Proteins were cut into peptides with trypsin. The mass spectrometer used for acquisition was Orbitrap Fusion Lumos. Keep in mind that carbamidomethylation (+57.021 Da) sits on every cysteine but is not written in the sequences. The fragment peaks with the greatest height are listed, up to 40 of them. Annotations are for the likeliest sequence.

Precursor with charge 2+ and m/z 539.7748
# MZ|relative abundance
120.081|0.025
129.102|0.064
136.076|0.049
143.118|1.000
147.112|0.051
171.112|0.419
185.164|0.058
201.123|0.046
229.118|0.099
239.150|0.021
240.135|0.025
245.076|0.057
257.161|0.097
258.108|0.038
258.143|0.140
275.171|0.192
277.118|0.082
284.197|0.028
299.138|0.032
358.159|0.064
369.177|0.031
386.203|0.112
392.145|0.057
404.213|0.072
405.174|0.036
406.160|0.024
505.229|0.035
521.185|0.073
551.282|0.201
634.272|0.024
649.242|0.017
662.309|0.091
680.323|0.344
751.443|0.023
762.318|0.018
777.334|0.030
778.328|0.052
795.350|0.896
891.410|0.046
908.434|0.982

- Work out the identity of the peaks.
  147.112 (y1), 275.171 (y2), 404.213 (y3), 551.282 (y4), 680.323 (y5), 795.350 (y6), 908.434 (y7), 171.112 (b2), 284.197 (b3), 129.102 (y1-H2O), 257.161 (y2-H2O), 258.143 (y2-NH3), 386.203 (y3-H2O), 662.309 (y5-H2O), 777.334 (y6-H2O), 778.328 (y6-NH3), 891.410 (y7-NH3), 143.118 (a2), 201.123 (internal-ID-CO), 229.118 (internal-ID), 245.076 (internal-DE), 258.108 (internal-EQ), 277.118 (internal-EF), 358.159 (internal-IDE), 392.145 (internal-DEF), 405.174 (internal-FEQ), 406.160 (internal-EFE), 505.229 (internal-IDEF), 521.185 (internal-DEFE), 120.081 (imm(F))

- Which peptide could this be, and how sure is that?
  AVIDEFEQK [0.99]

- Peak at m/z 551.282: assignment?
  m/z 551.282 is labelled y4, which refers to the last 4 residues (FEQK), charge 1+.

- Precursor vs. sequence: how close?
  The calculated m/z equals 539.7744; accordingly, the error equals +0.7 ppm.